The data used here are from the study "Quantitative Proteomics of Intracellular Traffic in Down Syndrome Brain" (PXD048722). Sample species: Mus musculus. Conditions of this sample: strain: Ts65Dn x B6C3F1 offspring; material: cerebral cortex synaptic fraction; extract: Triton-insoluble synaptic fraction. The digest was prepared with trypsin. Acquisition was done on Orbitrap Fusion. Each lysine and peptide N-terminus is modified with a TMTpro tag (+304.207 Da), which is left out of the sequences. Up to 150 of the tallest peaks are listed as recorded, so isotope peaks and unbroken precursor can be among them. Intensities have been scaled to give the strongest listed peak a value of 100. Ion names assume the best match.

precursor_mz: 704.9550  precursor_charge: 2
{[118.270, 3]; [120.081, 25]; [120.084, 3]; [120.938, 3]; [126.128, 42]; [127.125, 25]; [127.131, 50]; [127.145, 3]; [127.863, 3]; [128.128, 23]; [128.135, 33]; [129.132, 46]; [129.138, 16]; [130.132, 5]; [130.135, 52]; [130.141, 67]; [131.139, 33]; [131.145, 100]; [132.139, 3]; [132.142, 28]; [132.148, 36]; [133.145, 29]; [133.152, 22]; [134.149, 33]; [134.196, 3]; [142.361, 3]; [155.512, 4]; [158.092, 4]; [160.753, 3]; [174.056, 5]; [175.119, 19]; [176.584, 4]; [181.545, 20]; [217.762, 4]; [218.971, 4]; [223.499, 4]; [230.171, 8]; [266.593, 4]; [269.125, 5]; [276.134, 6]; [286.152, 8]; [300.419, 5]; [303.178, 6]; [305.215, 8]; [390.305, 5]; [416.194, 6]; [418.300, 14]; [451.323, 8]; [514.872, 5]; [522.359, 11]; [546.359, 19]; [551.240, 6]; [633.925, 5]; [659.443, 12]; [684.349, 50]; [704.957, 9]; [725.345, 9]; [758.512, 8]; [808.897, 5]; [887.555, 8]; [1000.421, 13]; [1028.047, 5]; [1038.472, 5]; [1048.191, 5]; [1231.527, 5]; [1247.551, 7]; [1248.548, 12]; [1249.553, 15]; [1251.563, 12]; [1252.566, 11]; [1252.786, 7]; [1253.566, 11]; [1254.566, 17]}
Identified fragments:
y1 +K	451.323
y2 +A	522.359
b1 +L	418.300
b2 +Q	546.359
b3 +L	659.443
b4 +V	758.512
b5 +E	887.555
a1	390.305
parent++	704.957
tag ion	305.215
reporter ion	126.128
reporter ion	127.125
reporter ion	127.131
reporter ion	128.128
reporter ion	128.135
reporter ion	129.132
reporter ion	129.138
reporter ion	130.132
reporter ion	130.135
reporter ion	130.141
reporter ion	131.139
reporter ion	131.145
reporter ion	132.139
reporter ion	132.142
reporter ion	132.148
reporter ion	133.145
reporter ion	133.152
reporter ion	134.149
Best candidate: LQLVEAK - 0.95
Mods: only the fixed ones | Monoisotopic mass: 1407.8946 Da | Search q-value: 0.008 | Precursor neutral mass: 1407.895 Da | Residues the ladder does not order: none